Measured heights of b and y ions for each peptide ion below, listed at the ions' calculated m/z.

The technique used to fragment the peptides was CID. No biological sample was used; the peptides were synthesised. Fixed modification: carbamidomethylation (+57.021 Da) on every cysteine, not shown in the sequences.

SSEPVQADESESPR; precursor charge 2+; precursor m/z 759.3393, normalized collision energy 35
272.172 5 y2
304.114 1 b3
359.204 8 y3
488.246 3 y4
500.235 5 b5
509.725 2 y9++
575.278 9 y5
607.786 100 y11++
628.294 6 b6
672.307 14 y12++
699.331 7 b7
704.321 6 y6
715.823 1 y13++
814.358 2 b8
819.348 16 y7
890.385 24 y8
943.400 4 b9
1018.444 19 y9
1030.432 1 b10
1117.512 2 y10
1159.475 8 b11
1214.565 20 y11
1246.507 4 b12

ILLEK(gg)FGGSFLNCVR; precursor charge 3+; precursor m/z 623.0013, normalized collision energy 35
227.175 14 b2
274.187 3 y2
331.176 3 y5++
340.259 4 b3
356.224 1 b5++
404.710 5 y6++
434.218 5 y3
448.226 2 y7++
469.302 5 b4
476.737 3 y8++
505.248 4 y9++
530.295 3 b9++
548.261 32 y4
578.782 15 y10++
603.830 5 b10++
660.372 4 b11++
661.345 25 y5
699.851 8 y11++
711.440 7 b5
717.393 2 b12++
764.372 14 y12++
797.408 2 b13++
808.413 6 y6
820.914 100 y13++
846.943 2 b14++
858.508 4 b6
877.456 8 y14++
895.445 2 y7
915.530 2 b7
952.467 1 y8
972.551 1 b8
1009.488 2 y9
1059.583 2 b9
1156.557 1 y10
1206.652 1 b10

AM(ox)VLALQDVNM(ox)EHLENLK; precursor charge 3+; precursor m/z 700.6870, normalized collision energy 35
219.080 6 b2
318.148 11 b3
431.232 7 b4
441.738 2 y7++
502.269 8 b5
503.282 4 y4
515.255 2 y8++
572.277 5 y9++
615.353 8 b6
616.366 3 y5
621.811 6 y10++
679.324 39 y11++
743.412 21 b7
799.389 2 b14++
799.896 49 y13++
835.414 73 y14++
858.439 1 b8
882.468 1 y7
891.956 77 y15++
920.932 1 b16++
941.491 100 y16++
957.507 1 b9

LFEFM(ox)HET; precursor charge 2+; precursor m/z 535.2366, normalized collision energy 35
249.108 2 y2
261.160 39 b2
267.105 1 y4++
386.167 10 y3
390.202 14 b3
405.160 3 y6++
411.186 1 b6++
475.707 28 b7++
478.695 17 y7++
680.271 40 y5
684.306 4 b5
809.313 100 y6
821.365 4 b6
950.408 4 b7
956.382 9 y7

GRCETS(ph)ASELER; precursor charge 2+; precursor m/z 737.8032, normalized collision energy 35
214.130 4 b2
304.162 20 y2
352.682 4 y6++
374.160 15 b3
386.128 3 b6++
417.246 73 y3
421.647 7 b7++
436.181 8 y7++
465.163 4 b8++
486.705 5 y8++
503.203 75 b4
529.684 4 b9++
546.288 100 y4
551.227 7 y9++
586.226 12 b10++
604.251 29 b5
631.242 17 y10++
633.320 14 y5
650.747 28 b11++
704.357 22 y6
709.292 61 y11++
771.249 4 b6
842.286 2 b7
871.356 17 y7
929.318 10 b8
972.403 47 y8
1058.361 5 b9
1101.446 5 y9
1171.445 16 b10
1261.477 11 y10
1300.488 35 b11

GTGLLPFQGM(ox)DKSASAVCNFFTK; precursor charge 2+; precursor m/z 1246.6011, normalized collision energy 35
542.297 5 y4
656.340 5 y5
814.446 3 b8
816.371 22 y6
871.467 3 b9
903.911 3 y16++
915.439 14 y7
975.956 5 b19++
986.476 14 y8
1018.503 11 b10
1025.972 100 y18++
1049.490 5 b20++
1073.508 16 y9
1082.514 22 y19++
1133.530 14 b11
1139.056 8 y20++
1144.546 14 y10
1167.567 14 y21++
1173.548 11 b22++
1218.090 30 y22++
1231.578 19 y11
1261.625 5 b12
1359.673 27 y12
1419.694 8 b14
1474.699 5 y13
1577.763 5 b16
1621.735 5 y14
1676.831 11 b17
1678.756 16 y15
1950.905 3 b19

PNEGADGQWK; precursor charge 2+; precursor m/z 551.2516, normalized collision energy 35
212.103 26 b2
333.192 17 y2
341.146 29 b3
381.182 14 y7++
398.167 7 b4
445.704 3 y8++
461.251 4 y3
469.204 10 b5
502.725 12 y9++
518.272 100 y4
584.231 40 b6
633.299 38 y5
641.253 3 b7
704.336 19 y6
761.358 82 y7
769.311 8 b8
890.400 60 y8
955.390 9 b9
1004.443 33 y9

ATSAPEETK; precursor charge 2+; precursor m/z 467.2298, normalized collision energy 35
147.113 10 y1
173.092 35 b2
248.160 8 y2
260.124 9 b3
302.153 13 y5++
331.161 13 b4
337.671 2 y6++
377.203 3 y3
381.187 19 y7++
428.214 13 b5
431.711 23 y8++
506.246 6 y4
557.257 4 b6
603.298 65 y5
674.336 19 y6
686.299 6 b7
761.368 100 y7
787.347 20 b8